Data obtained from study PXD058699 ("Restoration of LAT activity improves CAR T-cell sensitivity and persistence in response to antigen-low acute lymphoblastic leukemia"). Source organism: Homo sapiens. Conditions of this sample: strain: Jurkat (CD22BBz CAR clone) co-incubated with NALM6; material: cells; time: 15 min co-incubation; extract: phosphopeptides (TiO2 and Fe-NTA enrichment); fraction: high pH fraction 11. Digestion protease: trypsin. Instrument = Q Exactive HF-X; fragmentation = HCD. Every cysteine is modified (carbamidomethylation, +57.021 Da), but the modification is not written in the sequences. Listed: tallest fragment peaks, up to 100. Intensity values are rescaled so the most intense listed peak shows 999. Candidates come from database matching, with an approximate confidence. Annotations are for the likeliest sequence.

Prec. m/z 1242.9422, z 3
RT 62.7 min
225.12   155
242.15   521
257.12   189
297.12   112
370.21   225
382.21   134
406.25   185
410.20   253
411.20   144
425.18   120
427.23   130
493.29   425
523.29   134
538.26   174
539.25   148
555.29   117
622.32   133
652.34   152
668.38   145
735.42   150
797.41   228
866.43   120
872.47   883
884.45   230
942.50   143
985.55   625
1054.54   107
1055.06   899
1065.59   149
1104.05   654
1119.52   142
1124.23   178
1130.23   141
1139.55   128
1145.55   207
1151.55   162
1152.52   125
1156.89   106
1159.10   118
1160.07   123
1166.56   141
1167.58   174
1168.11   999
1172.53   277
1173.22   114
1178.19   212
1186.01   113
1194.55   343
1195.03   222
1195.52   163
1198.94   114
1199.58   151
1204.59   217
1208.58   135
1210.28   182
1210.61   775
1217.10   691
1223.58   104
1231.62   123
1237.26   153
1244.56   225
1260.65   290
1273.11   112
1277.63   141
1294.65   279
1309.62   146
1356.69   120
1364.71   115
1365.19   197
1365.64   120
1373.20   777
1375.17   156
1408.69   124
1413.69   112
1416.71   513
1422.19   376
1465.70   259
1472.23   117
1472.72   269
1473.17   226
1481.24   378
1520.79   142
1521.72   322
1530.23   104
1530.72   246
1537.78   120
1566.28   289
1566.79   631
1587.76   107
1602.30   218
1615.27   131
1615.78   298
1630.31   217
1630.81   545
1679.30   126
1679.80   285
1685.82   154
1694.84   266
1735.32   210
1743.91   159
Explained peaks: 406.25 is y3 +PQR(+6), 493.29 is y4 +S, 622.32 is y5 +E, 735.42 is y6 +L, 872.47 is y7 +H, 985.55 is y8 +L, 1356.69 is y11 +QQD, 1743.91 is y14 +PQR(+6), 1104.05 is y19^2, 1217.10 is y21^2 +PE, 1309.62 is y23^2 +GQ, 1422.19 is y25^2 +PQ, 1465.70 is y26^2 +S, 1530.23 is y27^2 +E, 1615.27 is y29^2 +GL, 1679.30 is y31^2 +GA, 242.15 is b2 +LQ, 370.21 is b3 +Q, 427.23 is b4 +G, 555.29 is b6 +AG, 668.38 is b7 +L, 797.41 is b8 +E, 884.45 is b9 +S, 1166.56 is b12 +PQG, 1294.65 is b13 +Q, 1210.61 is y10-H2O, 942.50 is y16-H3PO4^2, 1055.06 is y19-H3PO4^2, 1168.11 is y21-H3PO4^2, 1208.58 is y21-NH3^2, 1260.65 is y23-H3PO4^2, 1373.20 is y25-H3PO4^2, 1413.69 is y25-NH3^2, 1416.71 is y26-H3PO4^2, 1481.24 is y27-H3PO4^2, 1521.72 is y27-NH3^2, 1537.78 is y28-H3PO4^2, 1566.28 is y29-H3PO4^2, 1630.31 is y31-H3PO4^2, 225.12 is b2-NH3, 410.20 is b4-NH3, 538.26 is b6-NH3, 866.43 is b9-H2O, 1277.63 is b13-NH3, 1210.28 is prec-H3PO4^3, 1237.26 is prec-NH3^3, 257.12 is int. QQ, 411.20 is int. PQGQ, 1566.79 is y29-H3PO4^2 13C, 1615.78 is y29^2 13C, 1630.81 is y31-H3PO4^2 13C, 1679.80 is y31^2 13C
Matches:
- LQQGAGLESPQGQPEPGAAS(ph)PQR(+6)QQDLHLESPQR(+6): 99%
Mods: phosphorylation on S20, a heavy SILAC label on R23 and a heavy SILAC label on R34
Chemical formula: C140[13C]12H245N50O57P
Calculated mass: 3725.7950 Da
Share of listed intensity explained: 68%
Cleavages seen: 20 of 33
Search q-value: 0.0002
From protein: Coiled-coil domain-containing protein 86 (CCDC86, Q9H6F5)
Location: 72-105
Protein's organism: Homo sapiens
Precursor neutral mass: 3725.805 Da